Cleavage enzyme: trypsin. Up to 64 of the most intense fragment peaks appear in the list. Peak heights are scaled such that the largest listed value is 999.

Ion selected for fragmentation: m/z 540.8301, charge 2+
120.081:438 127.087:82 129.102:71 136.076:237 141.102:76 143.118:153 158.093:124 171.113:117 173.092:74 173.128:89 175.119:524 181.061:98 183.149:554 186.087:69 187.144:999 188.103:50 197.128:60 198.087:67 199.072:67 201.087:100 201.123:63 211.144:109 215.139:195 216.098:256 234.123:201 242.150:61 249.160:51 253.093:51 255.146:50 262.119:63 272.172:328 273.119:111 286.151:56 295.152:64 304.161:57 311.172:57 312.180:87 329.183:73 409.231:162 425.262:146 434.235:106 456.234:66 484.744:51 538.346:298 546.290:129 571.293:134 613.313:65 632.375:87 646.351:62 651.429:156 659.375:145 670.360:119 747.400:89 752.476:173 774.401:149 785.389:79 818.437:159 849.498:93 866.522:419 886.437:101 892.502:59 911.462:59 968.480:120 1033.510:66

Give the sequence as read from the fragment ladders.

With m/z 540.8301 and charge 2+, the precursor has a neutral mass of 1079.646 Da.

For the y series, read from the C-terminus and start from water plus a proton (19.018):
y1 175.119: +156.101 = R
y2 312.180: +137.061 = H
y3 425.262: +113.082 = L/I
y4 538.346: +113.084 = L/I
y5 651.429: +113.083 = L/I
y6 752.476: +101.047 = T
y7 866.522: +114.046 = N
MH+ exceeds the last y ion by 214.13, corresponding to possibly L/I + T

b ions in order from the N-terminus, measured from a proton (1.007):
b2 215.139: +214.132 = possibly L/I + T
b3 329.183: +114.044 = N

Together the steps give <214.132>NTLLLHR, with each open stretch written as its mass. Leu and Ile weigh the same, so both are written L.

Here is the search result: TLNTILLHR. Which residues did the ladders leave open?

TL accounts for the 214.132 gap (calc. 214.132).
The whole peptide comes to 1079.645 Da, against 1079.646 measured.

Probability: 99%
Peak labels: y1-NH3 (158.093), y1 (175.119), a2 (187.144), b2-H2O (197.128), b2 (215.139), y2-NH3 (295.152), b3-H2O (311.172), y2 (312.180), b3 (329.183), y3 (425.262), y4 (538.346), y5 (651.429), y6 (752.476), y7-NH3 (849.498), y7 (866.522)
Probable co-eluting peptide: SQGLAEFTDVHTASR (3+), giving b2 (216.098), b3 (273.119), y4 (434.235), y5 (571.293), y6 (670.360), y7 (785.389), y8 (886.437), y9 (1033.510)